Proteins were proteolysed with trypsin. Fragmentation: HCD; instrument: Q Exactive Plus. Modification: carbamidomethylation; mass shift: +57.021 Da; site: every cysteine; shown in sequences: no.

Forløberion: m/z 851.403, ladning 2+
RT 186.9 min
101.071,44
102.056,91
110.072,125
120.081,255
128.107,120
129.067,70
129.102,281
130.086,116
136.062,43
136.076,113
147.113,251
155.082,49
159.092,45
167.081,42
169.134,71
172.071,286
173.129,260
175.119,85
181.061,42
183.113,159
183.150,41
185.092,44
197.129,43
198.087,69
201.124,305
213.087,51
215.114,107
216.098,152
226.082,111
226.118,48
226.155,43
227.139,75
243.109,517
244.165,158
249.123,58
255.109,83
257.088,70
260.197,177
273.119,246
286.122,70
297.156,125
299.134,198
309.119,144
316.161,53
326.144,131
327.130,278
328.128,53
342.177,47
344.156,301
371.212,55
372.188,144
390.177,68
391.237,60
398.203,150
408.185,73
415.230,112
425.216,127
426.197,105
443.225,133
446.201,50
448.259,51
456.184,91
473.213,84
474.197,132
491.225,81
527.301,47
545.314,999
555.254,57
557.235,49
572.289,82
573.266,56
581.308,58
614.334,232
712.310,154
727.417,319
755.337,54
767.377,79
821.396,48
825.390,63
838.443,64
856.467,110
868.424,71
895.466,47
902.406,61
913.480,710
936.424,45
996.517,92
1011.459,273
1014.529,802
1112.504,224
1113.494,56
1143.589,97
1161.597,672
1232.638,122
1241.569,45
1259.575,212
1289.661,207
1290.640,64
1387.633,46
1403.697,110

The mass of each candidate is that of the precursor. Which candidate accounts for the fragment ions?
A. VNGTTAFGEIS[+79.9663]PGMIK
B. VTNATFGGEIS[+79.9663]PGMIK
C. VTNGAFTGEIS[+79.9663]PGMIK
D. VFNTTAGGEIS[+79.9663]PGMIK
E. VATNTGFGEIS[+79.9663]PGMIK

The answer is C. b and y ions that find a matching peak: 9 for A, 10 for B, 14 for C, 8 for D and 8 for E.

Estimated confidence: 0.99
Matched peaks: 101.071 is GA-CO internal; 102.056 is Imm-E; 120.081 is Imm-F; 129.067 is GA internal; 129.102 is y_1-H2O; 130.086 is y_1-NH3; 147.113 is y_1; 155.082 is PG internal; 172.071 is NG internal; 173.129 is a_2; 183.113 is b_2-H2O; 198.087 is TN-H2O internal; 201.124 is b_2; 216.098 is TN internal; 243.109 is NGA internal; 249.123 is FT internal; 255.109 is TNG-H2O internal; 260.197 is y_2; 273.119 is TNG internal; 286.122 is PGM internal; 297.156 is b_3-H2O; 344.156 is TNGA internal; 372.188 is b_4; 390.177 is NGAF internal; 391.237 is y_3; 415.230 is a_5; 425.216 is b_5-H2O; 426.197 is b_5-NH3; 443.225 is b_5; 448.259 is y_4; 545.314 is y_5; 572.289 is b_6-H2O; 573.266 is b_6-NH3; 581.308 is y_11-H3PO4^2; 614.334 is y_6-H3PO4; 712.310 is y_6; 727.417 is y_7-H3PO4; 825.390 is y_7; 856.467 is y_8-H3PO4; 913.480 is y_9-H3PO4; 936.424 is y_8-H2O; 1011.459 is y_9; 1014.529 is y_10-H3PO4; 1112.504 is y_10; 1161.597 is y_11-H3PO4; 1232.638 is y_12-H3PO4; 1241.569 is y_11-H2O; 1259.575 is y_11; 1289.661 is y_13-H3PO4; 1387.633 is y_13; 1403.697 is y_14-H3PO4